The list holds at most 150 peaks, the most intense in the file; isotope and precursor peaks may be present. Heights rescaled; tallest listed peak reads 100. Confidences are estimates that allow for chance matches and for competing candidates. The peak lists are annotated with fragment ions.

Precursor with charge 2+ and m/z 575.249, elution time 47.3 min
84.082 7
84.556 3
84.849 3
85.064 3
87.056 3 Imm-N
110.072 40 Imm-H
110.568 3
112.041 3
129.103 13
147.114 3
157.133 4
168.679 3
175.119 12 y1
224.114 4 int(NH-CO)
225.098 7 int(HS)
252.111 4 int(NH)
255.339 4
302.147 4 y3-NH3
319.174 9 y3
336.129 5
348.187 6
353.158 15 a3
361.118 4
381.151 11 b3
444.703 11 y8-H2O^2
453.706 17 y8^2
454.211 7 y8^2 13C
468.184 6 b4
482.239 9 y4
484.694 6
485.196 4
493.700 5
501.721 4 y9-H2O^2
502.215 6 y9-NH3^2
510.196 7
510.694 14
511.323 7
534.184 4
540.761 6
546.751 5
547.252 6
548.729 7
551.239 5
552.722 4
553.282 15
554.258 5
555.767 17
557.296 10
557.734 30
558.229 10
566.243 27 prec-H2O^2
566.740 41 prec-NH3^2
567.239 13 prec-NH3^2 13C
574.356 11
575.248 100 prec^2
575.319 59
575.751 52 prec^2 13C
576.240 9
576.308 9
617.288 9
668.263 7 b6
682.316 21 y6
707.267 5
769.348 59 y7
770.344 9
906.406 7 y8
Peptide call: [+42.0106]-SNHSEAYGSR (confident)
Molecular formula: C46H68N16O19 | Share of listed intensity explained: 59% | Taxon: Saccharomyces cerevisiae | Stretches of unproven order: S1-N2, E5-A6, G8-S9

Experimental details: Source species: Saccharomyces cerevisiae. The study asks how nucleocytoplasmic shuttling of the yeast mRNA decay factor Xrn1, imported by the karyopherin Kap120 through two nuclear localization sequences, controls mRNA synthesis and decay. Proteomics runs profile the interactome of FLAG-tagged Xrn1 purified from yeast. Recorded for this sample: treatment: anti-FLAG pull-down (bait Xrn1-FLAG); extract: SDS-PAGE in-gel tryptic digest. The enzyme used for digestion was trypsin. Fragmentation: HCD; instrument: Q Exactive.